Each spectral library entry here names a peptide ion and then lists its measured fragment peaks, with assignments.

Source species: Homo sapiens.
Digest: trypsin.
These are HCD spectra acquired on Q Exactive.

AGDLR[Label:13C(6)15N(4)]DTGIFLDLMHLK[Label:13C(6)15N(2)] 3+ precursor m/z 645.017
103.054 34
110.072 254 H immonium
120.081 999 F immonium
129.066 26 b2
137.103 39
137.116 38 y1-H2O
143.118 19
155.127 45 y1
159.091 19
169.134 17
197.129 16
201.123 43 int(DL-CO)
223.155 47 int(HL-CO)
229.118 43 int(DL)
233.164 168 int(IF-CO)
241.111 20 int(MH-CO)
244.092 18 b3
251.150 124 int(HL)
261.159 50 int(IF)
268.210 58 y2
269.106 63 int(MH)
342.202 18 int(LDL)
376.186 60 int(FLD)
382.190 93 int(LMH)
387.258 16 y3-H2O
405.269 163 y3
439.257 19 y7++
441.239 145
469.221 32
495.273 24 int(LMHL)
497.217 100 int(DLMH)
523.285 17 b5
536.310 102 y4
553.296 50
582.305 53
610.300 103
638.304 16
638.395 41
649.393 115 y5
666.380 47
723.384 42
729.374 16
739.355 15 b7
752.353 28
757.371 32
763.416 16
764.419 274 y6
768.383 27 a8
785.452 18
795.382 30
796.380 315 b8
800.450 16
813.441 20
838.432 18
870.454 23
877.504 164 y7
880.476 19
881.469 216 a9
908.468 31
909.464 338 b9
1024.572 87 y8
1028.539 69 a10
1056.533 127 b10
1284.645 24 b12
Conf.: near certain, 99%

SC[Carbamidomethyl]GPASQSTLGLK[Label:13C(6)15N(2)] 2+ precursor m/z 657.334
101.071 110 Q immonium
102.055 80
105.066 999
110.071 325
115.087 89
120.081 177
127.087 256
129.066 88
129.102 191
131.082 168
136.075 94
137.103 312
137.116 385 y1-H2O
141.102 173
155.081 320
155.127 432 y1
157.061 350
167.081 81
169.096 83
169.133 195
171.113 93
175.119 123
185.092 118
196.006 82
197.128 850
213.033 233
214.082 490
215.139 254
220.075 187 a2
226.118 189 int(GPA)
238.118 106 int(PAS-H2O)
248.070 279 b2
256.129 101 int(PAS)
268.211 102 y2
270.108 81
282.217 106
291.165 111
305.091 120 b3
310.213 98
313.195 89
325.232 262 y3
417.256 102
438.314 143 y4
501.302 128
505.289 158 y10++
515.251 490
536.784 175
539.362 102 y5
541.305 106
573.230 126
600.272 81
626.395 213 y6
754.453 125 y7
757.386 100
841.483 490 y8
912.522 236 y9
932.443 165
933.434 80
953.496 89
975.501 88
1009.572 230 y10
1029.491 232
1066.598 438 y11
1072.547 88
Conf.: near certain, 99%

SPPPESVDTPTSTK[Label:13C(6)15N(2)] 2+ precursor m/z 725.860
102.055 43 E immonium
110.071 60
126.055 51
129.102 235
130.086 56
137.116 184 y1-H2O
157.097 999 a2
159.077 40
173.093 41
185.092 549 b2
193.049 39
195.113 64 int(PP)
199.107 56 int(TP)
270.108 70
272.122 57
282.144 59 b3
298.103 154
448.730 54
500.280 187
541.306 179 y5
585.292 148 y11++
613.075 181
624.810 64 y12-H2O++
625.277 96 int(PPESVD)
633.819 578 y12++
642.356 56 y6
680.318 47
682.345 75 y13++
757.375 50 y7
827.426 61
828.418 49
943.471 55 y9
966.506 53
978.465 60
1169.568 258 y11
1266.624 478 y12
1267.610 186
Conf.: near certain, 99%